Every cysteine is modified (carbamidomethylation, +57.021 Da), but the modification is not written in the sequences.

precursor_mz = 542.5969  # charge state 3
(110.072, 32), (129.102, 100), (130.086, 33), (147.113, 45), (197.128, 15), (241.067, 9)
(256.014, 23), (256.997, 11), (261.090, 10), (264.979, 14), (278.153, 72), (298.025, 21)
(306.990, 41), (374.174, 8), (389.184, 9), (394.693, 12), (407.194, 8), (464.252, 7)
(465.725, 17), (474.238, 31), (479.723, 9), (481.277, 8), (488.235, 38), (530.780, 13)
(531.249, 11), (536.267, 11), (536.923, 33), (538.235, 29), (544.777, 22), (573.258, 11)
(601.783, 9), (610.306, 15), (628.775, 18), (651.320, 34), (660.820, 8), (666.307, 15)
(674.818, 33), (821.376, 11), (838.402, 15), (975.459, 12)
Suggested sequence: (-17.03)-QLKQENNHLMEMK
Reliability: high, 99%
Mods: cyclisation to pyroglutamate on the N-terminus
Chemical formula: C68H112N20O22S2
Theoretical neutral mass: 1624.7701 Da
Precursor mass error: -0.8 ppm
Matched intensity: 76%
Protein match: Rho-associated protein kinase 2 (ROCK2, O75116)
Position in protein: 826-838
Order not shown by the fragments: Q1-Q4, E5-N7
Annotation: 129.102 [y1-H2O], 278.153 [y2], 147.113 [y1], 488.235 [b8^2+], 651.320 [y5], 536.923 [parent-NH3^3+], 674.818 [b11^2+], 130.086 [y1-NH3], 110.072 [immonium H], 538.235 [y4], 544.777 [b9^2+], 628.775 [y10-NH3^2+], 666.307 [b11-NH3^2+], 197.128 [a2], 838.402 [b7], 975.459 [b8], 394.693 [y6^2+], 821.376 [b7-NH3], 536.267 [b9-NH3^2+], 573.258 [y9^2+], 261.090 [int(ME)], 389.184 [y3-H2O], 601.783 [b10-NH3^2+], 479.723 [b8-NH3^2+], 481.277 [b4], 407.194 [y3], 374.174 [int(LME)], 464.252 [b4-NH3]

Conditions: The sample was taken from Homo sapiens. The proteins had been digested by trypsin. Fragmentation was carried out by HCD.